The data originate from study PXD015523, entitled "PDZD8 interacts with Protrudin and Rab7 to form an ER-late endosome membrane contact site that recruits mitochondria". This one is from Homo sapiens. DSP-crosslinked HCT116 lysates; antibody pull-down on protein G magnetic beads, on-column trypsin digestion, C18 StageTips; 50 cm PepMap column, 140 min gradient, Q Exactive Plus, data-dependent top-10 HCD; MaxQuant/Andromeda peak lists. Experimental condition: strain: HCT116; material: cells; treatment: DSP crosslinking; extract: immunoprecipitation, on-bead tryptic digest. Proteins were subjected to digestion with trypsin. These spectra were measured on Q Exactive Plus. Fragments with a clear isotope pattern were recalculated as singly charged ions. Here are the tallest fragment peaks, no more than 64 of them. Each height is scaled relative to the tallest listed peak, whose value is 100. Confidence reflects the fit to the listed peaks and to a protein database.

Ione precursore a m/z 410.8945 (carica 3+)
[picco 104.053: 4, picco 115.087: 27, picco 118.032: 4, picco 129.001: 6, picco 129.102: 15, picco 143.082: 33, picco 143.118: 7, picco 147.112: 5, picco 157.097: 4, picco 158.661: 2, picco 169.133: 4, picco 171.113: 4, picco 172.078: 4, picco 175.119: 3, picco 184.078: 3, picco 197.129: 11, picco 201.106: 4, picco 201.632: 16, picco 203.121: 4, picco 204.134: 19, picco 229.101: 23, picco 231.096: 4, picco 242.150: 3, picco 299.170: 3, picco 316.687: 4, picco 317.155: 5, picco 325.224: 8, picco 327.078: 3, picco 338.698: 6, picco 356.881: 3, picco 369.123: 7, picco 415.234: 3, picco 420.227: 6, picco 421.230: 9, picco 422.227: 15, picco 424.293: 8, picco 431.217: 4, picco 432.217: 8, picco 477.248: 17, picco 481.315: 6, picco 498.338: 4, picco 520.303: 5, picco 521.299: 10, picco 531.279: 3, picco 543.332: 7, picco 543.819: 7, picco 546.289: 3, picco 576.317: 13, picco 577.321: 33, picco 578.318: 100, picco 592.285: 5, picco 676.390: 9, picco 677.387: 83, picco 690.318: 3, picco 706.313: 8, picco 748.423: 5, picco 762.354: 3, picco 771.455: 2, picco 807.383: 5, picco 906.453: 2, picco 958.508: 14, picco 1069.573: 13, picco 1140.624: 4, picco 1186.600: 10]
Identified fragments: 147.112 y1 | 204.134 y2 | 157.097 b3(2+) | 420.227 b9(2+) | 129.102 y1-H2O
Proposed peptide: KPSSATPVATSGK (90%)
PTMs: none
Intensity explained: 7%
Bonds covered: 4 of 12
Protein match: RNA exonuclease 1 homolog (REXO1, Q8N1G1)
Location: 436-448
Taxon: Homo sapiens
Measured neutral mass: 1229.662 Da
Residues the ladder does not order: K1-S3, S4-A9, T10-S11